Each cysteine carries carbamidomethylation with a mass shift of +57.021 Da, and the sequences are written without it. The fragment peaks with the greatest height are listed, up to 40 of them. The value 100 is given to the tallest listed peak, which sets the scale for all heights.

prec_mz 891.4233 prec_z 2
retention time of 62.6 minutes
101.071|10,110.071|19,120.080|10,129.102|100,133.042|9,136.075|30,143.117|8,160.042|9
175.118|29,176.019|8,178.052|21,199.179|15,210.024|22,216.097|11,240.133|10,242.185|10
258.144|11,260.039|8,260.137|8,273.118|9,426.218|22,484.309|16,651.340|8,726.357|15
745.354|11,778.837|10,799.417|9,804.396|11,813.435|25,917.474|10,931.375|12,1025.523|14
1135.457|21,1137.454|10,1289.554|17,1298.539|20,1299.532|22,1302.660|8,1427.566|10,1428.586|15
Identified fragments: 175.118 = y1 +R, 426.218 = y3 +NH, 931.375 = y7, 1135.457 = y9 +GF, 1298.539 = y10 +Y, 1427.566 = y11 +E, 484.309 = b4, 199.179 = a2, 110.071 = imm(H), 120.080 = imm(F), 133.042 = imm(C(cam)), 136.075 = imm(Y), 1299.532 = y10 13C
Putative IDs:
1. LLKEYGFCVMDNHR [very likely]
Modified residues: only the fixed ones; Formula: C78H120N22O22S2; Monoisotopic mass: 1780.8389 Da; Mass error: -3.8 ppm; Bonds covered: 6 of 13; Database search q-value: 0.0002; Observed mass: 1780.832 Da

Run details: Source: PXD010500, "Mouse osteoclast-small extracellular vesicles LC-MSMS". Sample source (organism): Mus musculus. Experimental condition: strain: RAW264.7; material: small extracellular vesicles from maturing osteoclasts; treatment: RANKL 100 ng/mL and M-CSF 10 ng/mL; medium: alpha-MEM with 10% FBS; extract: 100,000 g pellet, tryptic digest. Cleaved with trypsin. Source instrument: Q Exactive.